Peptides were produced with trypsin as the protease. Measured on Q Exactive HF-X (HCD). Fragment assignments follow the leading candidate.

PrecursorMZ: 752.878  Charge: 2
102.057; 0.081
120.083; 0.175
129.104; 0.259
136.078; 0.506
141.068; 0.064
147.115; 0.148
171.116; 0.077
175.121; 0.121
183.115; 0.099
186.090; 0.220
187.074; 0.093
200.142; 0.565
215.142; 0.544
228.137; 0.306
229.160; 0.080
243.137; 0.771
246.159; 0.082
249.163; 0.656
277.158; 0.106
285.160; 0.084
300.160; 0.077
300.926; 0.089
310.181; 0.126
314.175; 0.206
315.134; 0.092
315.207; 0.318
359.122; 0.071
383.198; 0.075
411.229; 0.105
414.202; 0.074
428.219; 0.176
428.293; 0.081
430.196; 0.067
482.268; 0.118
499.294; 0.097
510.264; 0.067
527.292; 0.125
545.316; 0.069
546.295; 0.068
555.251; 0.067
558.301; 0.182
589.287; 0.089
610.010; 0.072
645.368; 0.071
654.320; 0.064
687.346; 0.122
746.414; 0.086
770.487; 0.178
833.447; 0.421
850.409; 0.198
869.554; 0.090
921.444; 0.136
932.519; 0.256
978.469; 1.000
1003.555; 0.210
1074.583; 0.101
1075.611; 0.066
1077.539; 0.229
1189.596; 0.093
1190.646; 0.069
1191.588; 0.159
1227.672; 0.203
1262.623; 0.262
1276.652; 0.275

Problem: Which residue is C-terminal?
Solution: That is lysine (K).

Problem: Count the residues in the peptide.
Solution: The peptide is 13 residues long.

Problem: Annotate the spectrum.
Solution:
147.115  y1
310.181  y2
411.229  y3
558.301  y4
687.346  y5
850.409  y6
921.444  y7
978.469  y8
1077.539  y9
1191.588  y10
1262.623  y11
243.137  b2
314.175  b3
428.219  b4
527.292  b5
129.104  y1-H2O
510.264  b5-NH3
215.142  a2
499.294  a5
186.090  int AN
285.160  int ANV
315.134  int EAN
414.202  int EANV
102.057  imm(E)
120.083  imm(F)
136.078  imm(Y)

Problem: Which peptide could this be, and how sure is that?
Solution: LEANVGAYEFTYK
Reliability: 0.99
Probably co-isolated: NLSDAAVSTVEIER (2+), giving y1 175.121, b2 228.137, b4 430.196, y4 546.295, y5 645.368, y6 746.414, y7 833.447, y8 932.519, y9 1003.555, y12 1276.652